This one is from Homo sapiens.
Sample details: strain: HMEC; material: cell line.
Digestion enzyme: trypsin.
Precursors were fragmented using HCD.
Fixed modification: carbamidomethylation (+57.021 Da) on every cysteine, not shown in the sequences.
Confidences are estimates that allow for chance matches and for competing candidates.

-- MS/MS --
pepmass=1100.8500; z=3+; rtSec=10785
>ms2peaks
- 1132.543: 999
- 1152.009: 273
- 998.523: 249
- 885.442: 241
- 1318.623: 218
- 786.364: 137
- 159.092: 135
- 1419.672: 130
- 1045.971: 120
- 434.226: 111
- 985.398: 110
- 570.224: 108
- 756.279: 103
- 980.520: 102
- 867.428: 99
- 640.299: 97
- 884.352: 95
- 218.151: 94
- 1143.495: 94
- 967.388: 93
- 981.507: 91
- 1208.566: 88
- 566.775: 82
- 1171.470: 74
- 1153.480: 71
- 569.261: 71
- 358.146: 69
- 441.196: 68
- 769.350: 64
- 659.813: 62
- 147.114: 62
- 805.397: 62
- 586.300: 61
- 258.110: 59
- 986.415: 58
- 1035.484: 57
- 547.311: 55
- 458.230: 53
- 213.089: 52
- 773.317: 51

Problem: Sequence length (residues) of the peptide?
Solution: 29 residues.

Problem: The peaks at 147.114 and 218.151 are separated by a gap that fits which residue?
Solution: It works out to 71.037, which fits alanine (A) (residue mass 71.037).

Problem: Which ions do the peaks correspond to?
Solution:
1132.543 y10
1152.009 y20^2+
998.523 b9
885.442 b8
1318.623 y11
786.364 b7
159.092 Imm-W
1419.672 y12
1045.971 y18^2+
434.226 y4
570.224 int PDPME
980.520 b9-H2O
867.428 b8-H2O
640.299 b6-NH3
218.151 y2
1143.495 y20-NH3^2+
566.775 y10^2+
569.261 b5-NH3
358.146 int PME
441.196 b4-NH3
659.813 y11^2+
147.114 y1
805.397 y7
258.110 b2
1035.484 y9
547.311 y5
458.230 b4
213.089 int PD

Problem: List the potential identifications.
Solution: QESLQAEVIPDPMEGEQTWPTEEELSEAK
Chance of being right: 0.99

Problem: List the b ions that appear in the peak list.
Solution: b2, b4, b7, b8 and b9.